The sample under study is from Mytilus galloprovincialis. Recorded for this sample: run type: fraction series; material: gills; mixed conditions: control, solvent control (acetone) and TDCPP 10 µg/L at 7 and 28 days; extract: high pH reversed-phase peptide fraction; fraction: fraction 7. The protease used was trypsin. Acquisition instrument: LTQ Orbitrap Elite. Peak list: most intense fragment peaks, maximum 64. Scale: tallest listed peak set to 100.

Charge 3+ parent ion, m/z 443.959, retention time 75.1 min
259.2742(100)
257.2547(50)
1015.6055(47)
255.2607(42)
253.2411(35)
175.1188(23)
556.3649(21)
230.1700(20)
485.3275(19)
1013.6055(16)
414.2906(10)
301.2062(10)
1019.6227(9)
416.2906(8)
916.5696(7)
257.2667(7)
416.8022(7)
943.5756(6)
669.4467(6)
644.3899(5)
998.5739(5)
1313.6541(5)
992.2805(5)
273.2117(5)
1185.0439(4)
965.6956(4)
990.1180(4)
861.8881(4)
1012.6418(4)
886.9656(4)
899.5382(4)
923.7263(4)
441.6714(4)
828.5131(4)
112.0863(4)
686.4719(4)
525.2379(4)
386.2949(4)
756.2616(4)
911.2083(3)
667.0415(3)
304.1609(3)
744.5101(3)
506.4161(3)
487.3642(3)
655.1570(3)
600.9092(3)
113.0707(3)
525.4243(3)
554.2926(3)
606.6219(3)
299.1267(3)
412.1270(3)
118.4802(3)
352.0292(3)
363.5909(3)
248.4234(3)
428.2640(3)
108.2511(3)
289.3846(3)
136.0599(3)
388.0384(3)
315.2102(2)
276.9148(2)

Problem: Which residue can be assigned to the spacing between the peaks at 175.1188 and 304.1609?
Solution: Here the gap is 129.0421, a match for glutamate (E) with its residue mass of 129.0426.

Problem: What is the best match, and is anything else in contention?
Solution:
  (tmt)-AIAALK(tmt)ER, 99%

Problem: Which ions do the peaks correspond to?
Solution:
imm(R-NH3)	112.09
y1	175.12
whole tag	230.17
a1	273.21
b1	301.21
y2	304.16
a2	386.29
b2	414.29
b3	485.33
b4	556.36
y3-NH3	644.39
b5	669.45
y5-NH3	828.51
y6	916.57
y7-NH3	1012.64

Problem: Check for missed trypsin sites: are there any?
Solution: 1 missed: after K6.

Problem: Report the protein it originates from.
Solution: Histone H1/5 (MGAL_10B020906, A0A8B6HL96), residues 40 to 47 (not unique: other genes encoding it, 1).

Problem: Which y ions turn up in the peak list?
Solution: y1, y2 and y6.

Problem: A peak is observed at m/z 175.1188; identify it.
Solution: m/z 175.1188 is labelled y1, which refers to the last residue (R), charge 1+.